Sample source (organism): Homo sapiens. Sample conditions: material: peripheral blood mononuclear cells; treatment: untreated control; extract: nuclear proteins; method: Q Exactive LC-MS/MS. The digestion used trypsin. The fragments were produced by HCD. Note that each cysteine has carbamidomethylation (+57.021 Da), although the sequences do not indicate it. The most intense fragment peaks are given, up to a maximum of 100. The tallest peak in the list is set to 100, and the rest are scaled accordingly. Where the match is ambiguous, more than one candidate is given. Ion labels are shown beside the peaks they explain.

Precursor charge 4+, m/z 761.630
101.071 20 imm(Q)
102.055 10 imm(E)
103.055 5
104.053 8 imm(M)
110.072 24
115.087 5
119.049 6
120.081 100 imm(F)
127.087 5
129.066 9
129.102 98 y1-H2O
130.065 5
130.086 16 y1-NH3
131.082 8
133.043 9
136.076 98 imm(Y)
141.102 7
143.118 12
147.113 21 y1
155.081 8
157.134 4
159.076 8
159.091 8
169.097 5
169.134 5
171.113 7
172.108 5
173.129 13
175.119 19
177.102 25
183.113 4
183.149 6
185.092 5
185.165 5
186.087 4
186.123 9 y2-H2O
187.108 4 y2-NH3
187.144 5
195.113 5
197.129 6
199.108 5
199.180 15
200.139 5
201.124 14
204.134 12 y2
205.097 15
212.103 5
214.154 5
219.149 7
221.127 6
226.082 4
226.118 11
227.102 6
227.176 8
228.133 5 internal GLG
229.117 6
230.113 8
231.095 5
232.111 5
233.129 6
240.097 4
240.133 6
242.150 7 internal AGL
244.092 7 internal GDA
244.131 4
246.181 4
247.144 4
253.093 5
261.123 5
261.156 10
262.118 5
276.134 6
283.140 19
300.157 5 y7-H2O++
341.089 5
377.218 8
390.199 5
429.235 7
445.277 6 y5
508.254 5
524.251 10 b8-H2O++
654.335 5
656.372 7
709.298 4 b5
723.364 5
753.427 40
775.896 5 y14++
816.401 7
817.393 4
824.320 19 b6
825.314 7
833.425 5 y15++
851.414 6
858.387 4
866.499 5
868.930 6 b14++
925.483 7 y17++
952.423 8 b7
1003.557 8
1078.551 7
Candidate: MREEYDKIQIADLMEEKFRGDAGLGK picked at isotope +1 (confidence 80%); MREEYDKIQ[Deamidated]IADLMEEKFRGDAGLGK (confidence 5%)
Either deamidation, or the instrument picked a heavier isotope.
Protein match: Gamma-interferon-inducible protein 16 (IFI16, Q16666) | Taxon: Homo sapiens | Precursor neutral mass: 3042.491 Da (M+1 peak)